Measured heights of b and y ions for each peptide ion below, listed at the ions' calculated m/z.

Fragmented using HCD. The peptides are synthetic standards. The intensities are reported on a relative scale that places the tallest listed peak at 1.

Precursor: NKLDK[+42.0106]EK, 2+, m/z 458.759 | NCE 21
147.113 (0.080) = y_1
243.145 (0.210) = b_2
356.229 (0.090) = b_3
401.737 (0.260) = y_6++
446.261 (0.090) = y_3
471.256 (0.070) = b_4
561.288 (0.300) = y_4
674.372 (1.000) = y_5
770.404 (0.070) = b_6

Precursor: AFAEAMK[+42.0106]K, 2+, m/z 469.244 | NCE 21
147.113 (0.030) = y_1
219.113 (0.450) = b_2
290.150 (0.130) = b_3
317.218 (0.040) = y_2
360.191 (0.090) = y_6++
419.193 (0.050) = b_4
433.726 (0.120) = y_7++
448.259 (0.080) = y_3
490.230 (0.020) = b_5
519.296 (0.220) = y_4
648.339 (0.290) = y_5
719.376 (1.000) = y_6
791.376 (0.020) = b_7
866.444 (0.030) = y_7

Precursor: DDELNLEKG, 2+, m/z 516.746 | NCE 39
204.134 (0.810) = y_2
231.061 (1.000) = b_2
333.177 (0.320) = y_3
360.104 (0.470) = b_3
446.261 (0.210) = y_4
473.188 (0.040) = b_4
560.304 (0.300) = y_5
587.231 (0.010) = b_5
673.388 (0.170) = y_6
700.315 (0.010) = b_6
802.430 (0.080) = y_7

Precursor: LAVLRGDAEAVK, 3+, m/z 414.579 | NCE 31
147.113 (0.340) = y_1
159.113 (0.020) = y_3++
185.128 (0.180) = b_2
246.181 (0.110) = y_2
317.218 (0.080) = y_3
423.227 (0.020) = y_8++
479.769 (0.190) = y_9++
517.298 (0.050) = y_5
529.304 (0.820) = y_10++
564.822 (1.000) = y_11++
689.346 (0.020) = y_7
925.510 (0.010) = b_9

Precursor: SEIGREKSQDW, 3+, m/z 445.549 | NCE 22
205.097 (0.080) = y_1
217.082 (0.210) = b_2
320.124 (0.020) = y_2
503.241 (0.170) = y_8++
508.262 (0.020) = b_9++
559.783 (1.000) = y_9++
565.775 (0.240) = b_10++
624.304 (0.130) = y_10++
663.310 (0.010) = y_5

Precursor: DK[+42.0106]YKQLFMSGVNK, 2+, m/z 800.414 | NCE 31
147.113 (0.150) = y_1
261.156 (0.750) = y_2
286.140 (1.000) = b_2
360.224 (0.120) = y_3
409.724 (0.010) = b_6++
417.246 (0.190) = y_4
449.203 (0.330) = b_3
483.258 (0.060) = b_7++
504.278 (0.370) = y_5
548.778 (0.010) = b_8++
576.316 (0.090) = y_10++
577.298 (0.070) = b_4
635.318 (0.330) = y_6
657.847 (0.120) = y_11++
670.339 (0.020) = b_11++
705.357 (0.250) = b_5
742.900 (0.180) = y_12++
782.387 (0.390) = y_7
818.441 (0.220) = b_6
895.471 (0.380) = y_8
965.509 (0.160) = b_7
1023.529 (0.420) = y_9
1096.550 (0.090) = b_8
1151.624 (0.380) = y_10
1183.582 (0.050) = b_9
1240.603 (0.090) = b_10
1314.688 (0.240) = y_11
1339.672 (0.080) = b_11
1453.714 (0.040) = b_12

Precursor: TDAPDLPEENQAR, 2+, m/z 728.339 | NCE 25
175.119 (0.010) = y_1
217.082 (0.150) = b_2
246.156 (0.020) = y_2
288.119 (0.130) = b_3
374.215 (0.010) = y_3
385.172 (0.020) = b_4
422.201 (0.040) = y_7++
478.743 (0.050) = y_8++
488.258 (0.040) = y_4
500.199 (0.050) = b_5
584.783 (1.000) = y_10++
613.283 (0.210) = b_6
617.300 (0.040) = y_5
620.302 (0.330) = y_11++
746.343 (0.030) = y_6
843.396 (0.870) = y_7
956.480 (0.070) = y_8
1071.506 (0.060) = y_9
1168.559 (0.150) = y_10
1239.596 (0.010) = y_11

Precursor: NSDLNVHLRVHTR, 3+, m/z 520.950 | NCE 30
175.119 (0.080) = y_1
202.082 (0.180) = b_2
276.167 (0.010) = y_2
317.109 (0.060) = b_3
334.701 (0.050) = y_5++
391.243 (0.090) = y_6++
413.226 (0.020) = y_3
430.193 (0.010) = b_4
459.773 (0.250) = y_7++
509.307 (0.200) = y_8++
512.294 (0.040) = y_4
566.328 (0.600) = y_9++
622.870 (0.630) = y_10++
643.305 (0.020) = b_6
680.384 (1.000) = y_11++
723.900 (0.520) = y_12++

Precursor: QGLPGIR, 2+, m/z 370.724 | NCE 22
175.119 (0.050) = y_1
186.087 (0.080) = b_2
221.642 (1.000) = y_4++
278.184 (0.050) = y_5++
288.203 (0.020) = y_2
299.171 (0.180) = b_3
345.224 (0.200) = y_3
442.277 (0.980) = y_4
555.361 (0.090) = y_5
612.383 (0.090) = y_6

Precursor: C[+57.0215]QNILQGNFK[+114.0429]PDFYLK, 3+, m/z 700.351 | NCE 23
147.113 (0.120) = y_1
260.197 (0.060) = y_2
289.096 (0.180) = b_2
391.708 (0.050) = y_6++
403.139 (0.100) = b_3
423.260 (0.030) = y_3
512.777 (0.110) = y_7++
516.224 (0.230) = b_4
570.329 (0.100) = y_4
586.311 (0.160) = y_8++
629.308 (0.160) = b_5
643.332 (0.100) = y_9++
659.322 (0.160) = b_10++
671.843 (0.220) = y_10++
685.356 (0.040) = y_5
735.872 (0.130) = y_11++
757.366 (0.150) = b_6
782.408 (1.000) = y_6
792.414 (0.400) = y_12++
814.388 (0.060) = b_7
848.956 (0.100) = y_13++
905.978 (0.440) = y_14++
928.431 (0.090) = b_8
970.007 (0.040) = y_15++
1024.546 (0.130) = y_7
1075.499 (0.080) = b_9
1171.615 (0.070) = y_8
1342.679 (0.060) = y_10